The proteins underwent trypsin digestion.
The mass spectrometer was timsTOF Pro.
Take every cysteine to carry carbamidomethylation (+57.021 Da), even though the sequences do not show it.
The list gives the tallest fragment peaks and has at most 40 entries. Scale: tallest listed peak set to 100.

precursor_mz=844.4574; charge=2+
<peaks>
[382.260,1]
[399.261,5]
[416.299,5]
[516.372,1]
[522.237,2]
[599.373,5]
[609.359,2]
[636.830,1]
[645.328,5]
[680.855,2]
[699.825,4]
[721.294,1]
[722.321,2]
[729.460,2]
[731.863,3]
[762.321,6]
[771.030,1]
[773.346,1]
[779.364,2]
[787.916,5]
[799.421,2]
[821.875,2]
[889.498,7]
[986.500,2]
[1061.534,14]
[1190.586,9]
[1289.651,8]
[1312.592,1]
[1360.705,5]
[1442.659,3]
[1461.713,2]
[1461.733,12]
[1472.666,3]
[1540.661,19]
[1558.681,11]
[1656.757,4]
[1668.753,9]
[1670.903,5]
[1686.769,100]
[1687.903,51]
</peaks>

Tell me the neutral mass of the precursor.
The value is 1686.900 Da, the product of (m/z − 1.00728) and 2.

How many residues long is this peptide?
15 residues long.

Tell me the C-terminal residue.
It is arginine (R).

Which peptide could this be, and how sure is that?
ILTAVEGDCDVVLKR
Estimated probability: 0.99
Close rivals: none

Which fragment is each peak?
p = 1687.903; y9 = 1061.534; y13 = 1461.733; y10 = 1190.586; y11 = 1289.651; y7 = 889.498; b4 = 399.261; y11²⁺ = 645.328; y3 = 416.299; y12 = 1360.705; y14²⁺ = 787.916; y8-H2O = 986.500; y12²⁺ = 680.855; b8 = 799.421; y6 = 729.460; b6-H2O = 609.359